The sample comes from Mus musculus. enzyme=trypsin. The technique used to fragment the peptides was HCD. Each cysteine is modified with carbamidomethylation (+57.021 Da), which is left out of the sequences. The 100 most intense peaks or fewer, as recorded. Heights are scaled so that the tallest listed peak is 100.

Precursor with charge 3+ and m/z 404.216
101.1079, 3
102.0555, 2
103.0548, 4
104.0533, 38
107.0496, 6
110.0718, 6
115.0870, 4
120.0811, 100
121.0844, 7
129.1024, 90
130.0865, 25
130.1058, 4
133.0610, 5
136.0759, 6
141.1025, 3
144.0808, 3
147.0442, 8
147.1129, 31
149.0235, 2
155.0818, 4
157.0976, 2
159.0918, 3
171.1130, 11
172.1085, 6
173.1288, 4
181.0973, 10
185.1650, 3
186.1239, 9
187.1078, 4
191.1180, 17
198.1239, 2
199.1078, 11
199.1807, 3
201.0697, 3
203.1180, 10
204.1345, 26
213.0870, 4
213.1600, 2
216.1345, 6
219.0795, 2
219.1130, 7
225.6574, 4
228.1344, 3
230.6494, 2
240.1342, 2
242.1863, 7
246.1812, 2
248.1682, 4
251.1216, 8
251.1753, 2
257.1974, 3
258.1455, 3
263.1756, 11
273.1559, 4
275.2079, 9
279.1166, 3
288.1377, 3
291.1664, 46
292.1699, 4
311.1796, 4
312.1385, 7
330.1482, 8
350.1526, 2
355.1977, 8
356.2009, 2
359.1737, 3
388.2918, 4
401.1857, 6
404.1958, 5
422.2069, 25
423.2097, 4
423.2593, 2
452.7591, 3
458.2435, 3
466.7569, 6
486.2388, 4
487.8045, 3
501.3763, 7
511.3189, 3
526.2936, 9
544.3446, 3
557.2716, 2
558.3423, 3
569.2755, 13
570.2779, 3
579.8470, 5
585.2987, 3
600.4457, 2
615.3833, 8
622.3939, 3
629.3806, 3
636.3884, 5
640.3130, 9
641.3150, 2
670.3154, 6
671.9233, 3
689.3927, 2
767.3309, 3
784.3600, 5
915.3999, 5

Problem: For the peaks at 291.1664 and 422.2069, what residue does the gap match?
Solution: That is a gap of 131.0405, so it matches methionine (M) (residue mass 131.0405).

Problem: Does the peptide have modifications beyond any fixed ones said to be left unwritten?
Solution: No reportable modification.

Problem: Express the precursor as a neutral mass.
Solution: 1209.626 Da, the result of (m/z minus 1.00728) times 3.

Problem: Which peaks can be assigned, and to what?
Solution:
101.1079: K immonium
104.0533: M immonium
120.0811: F immonium
121.0844: F immonium isotope
129.1024: y1-H2O
130.0865: y1-NH3
130.1058: y1-H2O isotope
147.1129: y1
171.1130: int PT-CO
181.0973: int PT-H2O
186.1239: y2-H2O
187.1078: y2-NH3
191.1180: int AF-CO
199.1078: int PT
201.0697: int MS-H2O
204.1345: y2
219.0795: int MS
219.1130: int AF
242.1863: b2
251.1216: int FM-CO
273.1559: y3-H2O
279.1166: int FM
291.1664: y3
292.1699: y3 isotope
312.1385: int PTM-H2O
330.1482: int PTM
350.1526: int MAF
401.1857: int PTMA
404.1958: y4-H2O
422.2069: y4
423.2097: y4 isotope
423.2593: b4-NH3
458.2435: int KPTM
569.2755: y5
570.2779: y5 isotope
640.3130: y6
641.3150: y6 isotope

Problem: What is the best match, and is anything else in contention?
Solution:
* LKPTMAFMSGK (prob. 0.99)

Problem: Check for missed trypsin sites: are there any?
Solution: There are none.

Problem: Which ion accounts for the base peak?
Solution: Identity of m/z 120.0811: F immonium - the immonium ion of phenylalanine.